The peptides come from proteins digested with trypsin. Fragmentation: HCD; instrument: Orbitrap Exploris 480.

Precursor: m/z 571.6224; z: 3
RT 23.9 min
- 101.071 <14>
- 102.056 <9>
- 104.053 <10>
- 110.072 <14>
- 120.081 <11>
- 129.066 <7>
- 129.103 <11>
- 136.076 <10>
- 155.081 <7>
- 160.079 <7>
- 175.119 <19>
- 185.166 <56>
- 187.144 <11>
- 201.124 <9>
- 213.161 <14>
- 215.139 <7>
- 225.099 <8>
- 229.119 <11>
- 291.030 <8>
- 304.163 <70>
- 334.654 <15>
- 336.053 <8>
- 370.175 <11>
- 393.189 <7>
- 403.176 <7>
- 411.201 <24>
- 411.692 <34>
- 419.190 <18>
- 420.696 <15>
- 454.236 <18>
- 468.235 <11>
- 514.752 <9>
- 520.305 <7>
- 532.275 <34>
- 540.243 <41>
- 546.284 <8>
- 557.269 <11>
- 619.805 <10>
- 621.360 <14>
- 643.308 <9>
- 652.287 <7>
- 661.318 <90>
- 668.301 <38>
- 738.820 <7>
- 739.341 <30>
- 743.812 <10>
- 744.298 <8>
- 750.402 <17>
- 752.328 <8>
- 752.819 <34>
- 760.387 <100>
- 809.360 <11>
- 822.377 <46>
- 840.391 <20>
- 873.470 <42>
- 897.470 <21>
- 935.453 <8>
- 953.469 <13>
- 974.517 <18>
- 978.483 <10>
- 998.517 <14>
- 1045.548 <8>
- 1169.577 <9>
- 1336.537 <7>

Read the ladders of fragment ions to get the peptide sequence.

The precursor is at m/z 571.6224, its charge is 3+, and its neutral mass is 1711.845 Da.

From the C-terminus, the y series, with water plus one proton (19.018) as its origin:
y1 175.119: +156.101 = R
y2 304.163: +129.044 = E
y3 419.190: +115.027 = D
y4 532.275: +113.085 = L/I
y5 661.318: +129.043 = E
y6 760.387: +99.069 = V
y7 873.470: +113.083 = L/I
y8 974.517: +101.047 = T
y9 1045.548: +71.031 = A
Mass difference, last y ion to MH+: 667.30 = residues not identified by this step

Start at 1.007 (a proton) and follow the b series from the N-terminus:
b2 225.099: +224.092 = maybe H + S; order not shown
b4 411.201: +186.102 = maybe S + V; order not shown
b5 540.243: +129.042 = E
b6 668.301: +128.058 = Q
b7 739.341: +71.040 = A
b8 840.391: +101.050 = T
b9 953.469: +113.078 = L/I

These singly charged ions give only part of the sequence: <224.092><186.102>EQATLVELDER. Read L as L or I.

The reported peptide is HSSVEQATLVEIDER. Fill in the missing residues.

HS accounts for the 224.092 gap (calc. 224.091).
SV accounts for the 186.102 gap (calc. 186.100).
Its calculated mass is 1711.838 Da, and the precursor gives 1711.845.

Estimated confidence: 0.99
Assigned peaks: y1 175.119, y2 304.163, y3 419.190, y4 532.275, y5 661.318, y6 760.387, y7 873.470, y8 974.517, y9 1045.548, b2 225.099, b4 411.201, b5 540.243, b6 668.301, b6(2+) 334.654, b7 739.341, b7(2+) 370.175, b8 840.391, b8(2+) 420.696, b9 953.469, y5-H2O 643.308, b4-H2O 393.189, b8-H2O 822.377, b8-H2O(2+) 411.692, b9-H2O 935.453, b9-H2O(2+) 468.235, LV-CO internal 185.166, TL-CO internal 187.144, VE-CO internal 201.124, LV internal 213.161, TL internal 215.139, VE internal 229.119, imm. Q 101.071, imm. E 102.056, imm. H 110.072